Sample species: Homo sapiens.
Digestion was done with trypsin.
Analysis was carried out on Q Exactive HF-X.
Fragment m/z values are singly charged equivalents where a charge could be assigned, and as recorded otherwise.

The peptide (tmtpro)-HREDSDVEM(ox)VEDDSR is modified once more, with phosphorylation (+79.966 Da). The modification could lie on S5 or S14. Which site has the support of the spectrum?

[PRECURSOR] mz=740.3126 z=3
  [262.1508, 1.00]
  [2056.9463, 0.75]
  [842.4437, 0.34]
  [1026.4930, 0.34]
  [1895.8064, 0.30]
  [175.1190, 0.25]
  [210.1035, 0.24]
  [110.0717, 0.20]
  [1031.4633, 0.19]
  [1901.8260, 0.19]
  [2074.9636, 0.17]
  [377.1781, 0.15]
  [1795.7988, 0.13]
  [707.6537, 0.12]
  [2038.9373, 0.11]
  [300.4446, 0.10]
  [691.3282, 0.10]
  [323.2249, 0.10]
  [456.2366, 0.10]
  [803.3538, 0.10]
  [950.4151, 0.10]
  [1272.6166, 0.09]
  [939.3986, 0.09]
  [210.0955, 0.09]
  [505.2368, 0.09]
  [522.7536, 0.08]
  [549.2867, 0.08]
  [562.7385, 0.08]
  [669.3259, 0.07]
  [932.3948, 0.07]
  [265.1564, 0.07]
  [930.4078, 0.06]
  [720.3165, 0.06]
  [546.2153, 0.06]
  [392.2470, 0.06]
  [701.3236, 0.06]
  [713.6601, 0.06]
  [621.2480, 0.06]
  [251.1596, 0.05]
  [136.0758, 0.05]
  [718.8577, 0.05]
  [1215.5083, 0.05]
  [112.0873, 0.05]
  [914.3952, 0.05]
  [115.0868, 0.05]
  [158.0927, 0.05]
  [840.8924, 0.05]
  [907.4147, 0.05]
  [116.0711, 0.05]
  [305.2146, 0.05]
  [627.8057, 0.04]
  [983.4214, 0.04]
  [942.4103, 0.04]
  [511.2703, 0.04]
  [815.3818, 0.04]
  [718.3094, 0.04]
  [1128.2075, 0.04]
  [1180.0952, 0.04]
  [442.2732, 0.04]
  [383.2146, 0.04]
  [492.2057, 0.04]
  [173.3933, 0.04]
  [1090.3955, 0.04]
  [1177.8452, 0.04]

Looking at y2 at 262.1508, y3 at 377.1781 and b6++ at 562.7385, the match is with S5, not with S14. Site: S5. Peptide: (tmtpro)-HREDS(ph)DVEM(ox)VEDDSR.

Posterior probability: 99%
Assigned peaks: y1 at 175.1190 | y2 at 262.1508 | y3 at 377.1781 | y4 at 492.2057 | y5 at 621.2480 | y6 at 720.3165 | b1 at 442.2732 | b4 at 842.4437 | b6++ at 562.7385 | y1-NH3 at 158.0927 | y7-CH4SO at 803.3538 | y8-CH4SO at 932.3948 | y9-CH4SO at 1031.4633 | b5-H3PO4++ at 456.2366 | b6-H3PO4 at 1026.4930 | b8-H3PO4++ at 627.8057 | b9-H3PO4++ at 701.3236 | b11-H3PO4++ at 815.3818 | b13-H3PO4++ at 930.4078 | parent-H3PO4+++ at 707.6537 | imm. H at 110.0717 | imm. R-NH3 at 112.0873 | whole tag at 305.2146